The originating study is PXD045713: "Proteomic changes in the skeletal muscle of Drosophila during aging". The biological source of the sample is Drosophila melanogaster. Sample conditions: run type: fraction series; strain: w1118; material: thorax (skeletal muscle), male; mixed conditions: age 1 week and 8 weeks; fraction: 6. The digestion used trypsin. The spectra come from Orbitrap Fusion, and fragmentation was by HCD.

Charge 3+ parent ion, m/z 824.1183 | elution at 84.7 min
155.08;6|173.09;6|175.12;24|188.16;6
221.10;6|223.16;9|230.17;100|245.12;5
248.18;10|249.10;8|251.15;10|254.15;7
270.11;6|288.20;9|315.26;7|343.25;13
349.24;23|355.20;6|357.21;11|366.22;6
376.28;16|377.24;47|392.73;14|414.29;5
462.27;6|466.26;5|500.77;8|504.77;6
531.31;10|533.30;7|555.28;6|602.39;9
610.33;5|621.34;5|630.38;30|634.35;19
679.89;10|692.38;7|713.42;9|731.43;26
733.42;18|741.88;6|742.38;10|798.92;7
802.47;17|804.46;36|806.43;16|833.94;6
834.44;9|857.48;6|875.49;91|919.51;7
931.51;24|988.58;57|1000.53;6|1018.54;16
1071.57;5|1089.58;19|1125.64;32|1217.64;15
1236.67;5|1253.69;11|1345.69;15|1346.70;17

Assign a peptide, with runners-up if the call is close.
1) [TMT6plex]-FPGVTAESAQQHLAAVTATVSR: probable

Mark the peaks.
int PG = 155.08, int TA = 173.09, y(1) = 175.12, int HL-28 = 223.16, intact tag = 230.17, y(2)-17 = 245.12, int HL = 251.15, int PGV = 254.15, a(1) = 349.24, int PGVT = 355.20, b(1) = 377.24, y(4) = 462.27, b(3) = 531.31, y(5) = 533.30, int PGVTAE = 555.28, a(4) = 602.39, b(4) = 630.38, y(6) = 634.35, b(5)-18 = 713.42, b(5) = 731.43, y(7) = 733.42, b(12)^2 = 741.88, b(12)^2 M+1 = 742.38, b(6) = 802.47, y(8) = 804.46, b(14)^2 = 833.94, b(14)^2 M+1 = 834.44, y(9)-18 = 857.48, y(9) = 875.49, b(7) = 931.51, y(10) = 988.58, b(8)-18 = 1000.53, b(8) = 1018.54, b(9)-18 = 1071.57, b(9) = 1089.58, y(11) = 1125.64, b(10) = 1217.64, y(12)-17 = 1236.67, y(12) = 1253.69, b(11) = 1345.69, b(11) M+1 = 1346.70

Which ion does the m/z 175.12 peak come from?
The ion y(1) accounts for m/z 175.12: the last residue (R), charge 1+.

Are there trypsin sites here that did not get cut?
None.